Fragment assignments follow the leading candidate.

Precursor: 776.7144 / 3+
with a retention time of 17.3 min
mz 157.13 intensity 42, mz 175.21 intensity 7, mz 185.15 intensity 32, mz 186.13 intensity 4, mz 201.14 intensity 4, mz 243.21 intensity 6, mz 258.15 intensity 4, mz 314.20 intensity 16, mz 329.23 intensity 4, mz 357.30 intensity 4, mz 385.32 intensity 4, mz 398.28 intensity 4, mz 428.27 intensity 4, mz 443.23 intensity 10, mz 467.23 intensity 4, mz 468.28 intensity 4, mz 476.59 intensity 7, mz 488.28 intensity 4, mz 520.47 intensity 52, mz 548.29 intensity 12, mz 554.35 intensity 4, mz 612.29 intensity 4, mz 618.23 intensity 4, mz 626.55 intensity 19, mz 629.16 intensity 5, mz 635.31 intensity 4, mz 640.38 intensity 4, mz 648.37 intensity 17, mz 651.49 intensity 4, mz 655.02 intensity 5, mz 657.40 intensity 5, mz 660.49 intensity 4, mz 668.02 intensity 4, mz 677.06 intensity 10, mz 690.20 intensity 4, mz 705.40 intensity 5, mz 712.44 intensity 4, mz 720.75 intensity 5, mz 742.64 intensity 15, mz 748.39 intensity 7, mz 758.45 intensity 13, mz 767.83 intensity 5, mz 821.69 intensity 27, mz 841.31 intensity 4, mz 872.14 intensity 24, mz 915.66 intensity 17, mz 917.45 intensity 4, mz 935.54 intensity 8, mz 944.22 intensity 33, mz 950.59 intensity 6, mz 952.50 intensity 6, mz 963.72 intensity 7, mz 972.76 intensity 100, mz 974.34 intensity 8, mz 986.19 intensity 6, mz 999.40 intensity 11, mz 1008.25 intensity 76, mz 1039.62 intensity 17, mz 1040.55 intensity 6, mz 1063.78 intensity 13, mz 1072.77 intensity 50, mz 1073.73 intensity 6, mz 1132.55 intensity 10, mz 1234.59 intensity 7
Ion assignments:
y1 +R	175.21
y5	657.40
y5++	329.23
y6 +T	758.45
y7++ +P	428.27
y8 +P	952.50
y9 +S	1039.62
y9++	520.47
y11++ +PD	626.55
y12++ +T	677.06
y13++ +M	742.64
y15++ +SA	821.69
y15+++	548.29
y16++ +T	872.14
y17++ +S	915.66
y18++ +G	944.22
y19++ +G	972.76
y20++ +A	1008.25
y21++ +E	1072.77
b2 +AL	185.15
b3 +E	314.20
b4 +A	385.32
y5-NH3	640.38
y21-H2O++	1063.78
a2 or y1-H2O	157.13
y9 isotope	1040.55
Peptide matches:
- ALEAGGSTSAMTPDSPPTPTQRR [very strong, 99%]
Calculated monoisotopic mass: 2327.1176 Da | Precursor mass error: +1.6 ppm | Explained intensity: 74% | Order taken from the database: A1-L2, S9-A10, P13-D14, P19-R22

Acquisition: Sample from Mus musculus. The protease here was trypsin. Fragmentation: HCD; instrument: Orbitrap Fusion Lumos. Expect fragment mass errors of up to 0.5 m/z.